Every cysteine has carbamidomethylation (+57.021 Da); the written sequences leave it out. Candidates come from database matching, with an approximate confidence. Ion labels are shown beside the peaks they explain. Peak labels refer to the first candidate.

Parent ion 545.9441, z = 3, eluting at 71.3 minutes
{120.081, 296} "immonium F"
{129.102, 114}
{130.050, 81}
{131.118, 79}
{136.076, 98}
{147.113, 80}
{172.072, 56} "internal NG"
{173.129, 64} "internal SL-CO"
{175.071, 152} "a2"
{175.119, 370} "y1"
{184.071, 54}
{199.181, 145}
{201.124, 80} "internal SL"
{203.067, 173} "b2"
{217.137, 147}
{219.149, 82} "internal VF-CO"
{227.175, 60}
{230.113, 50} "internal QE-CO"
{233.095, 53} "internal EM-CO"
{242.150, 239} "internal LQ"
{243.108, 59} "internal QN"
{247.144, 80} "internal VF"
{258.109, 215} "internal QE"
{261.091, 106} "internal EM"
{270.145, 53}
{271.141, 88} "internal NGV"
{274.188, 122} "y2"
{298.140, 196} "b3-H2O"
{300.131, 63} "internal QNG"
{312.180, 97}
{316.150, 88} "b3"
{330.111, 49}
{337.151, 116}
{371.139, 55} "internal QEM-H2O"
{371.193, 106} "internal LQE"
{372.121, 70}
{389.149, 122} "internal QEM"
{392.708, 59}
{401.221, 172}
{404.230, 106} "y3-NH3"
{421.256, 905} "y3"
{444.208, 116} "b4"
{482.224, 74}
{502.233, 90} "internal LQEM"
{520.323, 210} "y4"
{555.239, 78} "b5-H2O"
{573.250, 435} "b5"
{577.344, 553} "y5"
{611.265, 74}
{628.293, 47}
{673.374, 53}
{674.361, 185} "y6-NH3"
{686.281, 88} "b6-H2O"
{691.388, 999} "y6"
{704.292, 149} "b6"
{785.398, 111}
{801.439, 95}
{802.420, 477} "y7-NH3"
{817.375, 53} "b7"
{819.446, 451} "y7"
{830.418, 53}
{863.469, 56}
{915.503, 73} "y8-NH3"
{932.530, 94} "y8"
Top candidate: DSLQEMIQNGVFVR (99%)
Molecular formula: C70H114N20O23S
Intensity explained: 80%
Backbone bonds with an ion: 12 of 13
Taxon: Dehalobacter restrictus
Measured neutral mass: 1634.810 Da
Stretches of unproven order: D1-S2

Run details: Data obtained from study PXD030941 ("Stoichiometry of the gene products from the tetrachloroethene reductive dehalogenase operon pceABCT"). Species of origin: Dehalobacter restrictus. Peptides were produced with trypsin as the protease. MS instrument: Orbitrap Exploris 480 | fragmentation: HCD.